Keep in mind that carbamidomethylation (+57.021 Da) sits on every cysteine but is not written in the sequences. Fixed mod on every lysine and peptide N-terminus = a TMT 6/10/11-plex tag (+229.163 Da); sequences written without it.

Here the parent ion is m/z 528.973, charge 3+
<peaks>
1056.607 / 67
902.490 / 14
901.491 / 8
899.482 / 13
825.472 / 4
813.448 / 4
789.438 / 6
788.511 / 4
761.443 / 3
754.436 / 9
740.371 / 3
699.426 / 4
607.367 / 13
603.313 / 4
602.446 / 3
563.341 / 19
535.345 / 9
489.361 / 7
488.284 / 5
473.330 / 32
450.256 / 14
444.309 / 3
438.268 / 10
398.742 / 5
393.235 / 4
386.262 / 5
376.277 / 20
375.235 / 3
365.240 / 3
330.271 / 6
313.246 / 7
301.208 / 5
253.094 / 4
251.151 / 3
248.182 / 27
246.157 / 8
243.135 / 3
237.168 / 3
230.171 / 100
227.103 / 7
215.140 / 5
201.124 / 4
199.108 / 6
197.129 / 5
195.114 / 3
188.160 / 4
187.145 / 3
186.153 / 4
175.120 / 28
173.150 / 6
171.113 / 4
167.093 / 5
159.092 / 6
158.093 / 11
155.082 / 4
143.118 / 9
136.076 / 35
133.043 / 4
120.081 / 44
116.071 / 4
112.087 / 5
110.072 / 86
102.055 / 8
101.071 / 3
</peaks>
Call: YGIPEPPEPK, 99%
Formula: C69[13C]8H119N13[15N]2O20; Calculated monoisotopic mass: 1583.8965 Da; Order taken from the database: P4-E5, P7-E8
Peak labels: imm(E) 102.055, imm(Y) 136.076, whole tag 230.171, y2++ 237.168, a1 365.240, y1 376.277, b1 393.235, y5++ 398.742, b2 450.256, y2 473.330, a3 535.345, b3 563.341, y4 699.426, a5 761.443, b5 789.438

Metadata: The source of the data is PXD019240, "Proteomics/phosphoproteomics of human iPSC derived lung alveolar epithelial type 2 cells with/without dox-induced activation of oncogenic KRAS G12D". The sample was obtained from Homo sapiens. Recorded for this sample: strain: iPSC line with NKX2-1 GFP and SFTPC tdTomato reporters; material: iPSC-derived alveolar epithelial type 2 cells; genotype: doxycycline-inducible KRAS G12D in AAVS1; extract: whole proteome; tmt mix: doxycycline vs vehicle. Peptides were produced with trypsin as the protease. Tandem mass spectra were obtained on Q Exactive HF-X. These are deconvoluted peaks, so an ion of higher charge, the precursor included, can appear at its 1+ m/z.